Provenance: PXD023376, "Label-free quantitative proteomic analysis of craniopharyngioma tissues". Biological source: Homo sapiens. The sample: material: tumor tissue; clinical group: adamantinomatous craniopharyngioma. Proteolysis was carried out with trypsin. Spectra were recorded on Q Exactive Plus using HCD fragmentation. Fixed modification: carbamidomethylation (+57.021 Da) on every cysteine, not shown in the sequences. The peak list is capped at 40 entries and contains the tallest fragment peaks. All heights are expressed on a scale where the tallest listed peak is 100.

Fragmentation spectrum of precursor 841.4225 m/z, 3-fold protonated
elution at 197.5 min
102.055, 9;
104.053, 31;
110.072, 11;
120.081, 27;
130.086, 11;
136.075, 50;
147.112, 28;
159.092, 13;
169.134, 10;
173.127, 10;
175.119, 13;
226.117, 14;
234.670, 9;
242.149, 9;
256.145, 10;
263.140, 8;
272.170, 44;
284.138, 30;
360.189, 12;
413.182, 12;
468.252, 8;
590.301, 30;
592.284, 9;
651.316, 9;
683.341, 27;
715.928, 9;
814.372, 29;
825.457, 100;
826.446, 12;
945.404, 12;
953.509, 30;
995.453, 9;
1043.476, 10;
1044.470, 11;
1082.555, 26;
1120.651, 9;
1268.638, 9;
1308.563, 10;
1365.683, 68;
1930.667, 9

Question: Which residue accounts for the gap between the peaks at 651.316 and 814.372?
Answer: The separation is 163.056, consistent with tyrosine (Y) at residue mass 163.063.

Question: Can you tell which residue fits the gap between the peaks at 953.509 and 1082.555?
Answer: Difference 129.046, in line with glutamate (E) (residue mass 129.043).

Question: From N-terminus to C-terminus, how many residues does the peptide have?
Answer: It contains 20 residues.

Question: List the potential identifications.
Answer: QYYPVYMVLPWEQPQQTVPR
Confidence in the match: confident

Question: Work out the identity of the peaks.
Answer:
| m/z | ion |
|---|---|
| 175.12 | y(1) |
| 272.17 | y(2) |
| 825.46 | y(7) |
| 953.51 | y(8) |
| 1082.56 | y(9) |
| 1268.64 | y(10) |
| 1365.68 | y(11) |
| 683.34 | y(11)++ |
| 651.32 | b(5) |
| 814.37 | b(6) |
| 945.40 | b(7) |
| 1044.47 | b(8) |
| 468.25 | y(8)-H2O++ |
| 226.12 | internal QP |
| 256.15 | internal PW-CO |
| 263.14 | internal VY |
| 284.14 | internal PW |
| 360.19 | internal YPV |
| 413.18 | internal PWE |
| 590.30 | internal PVYMV |
| 102.06 | immonium E |
| 104.05 | immonium M |
| 136.08 | immonium Y |
| 159.09 | immonium W |

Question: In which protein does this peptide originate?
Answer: Odontogenic ameloblast-associated protein (ODAM, A1E959), residues 144 to 163.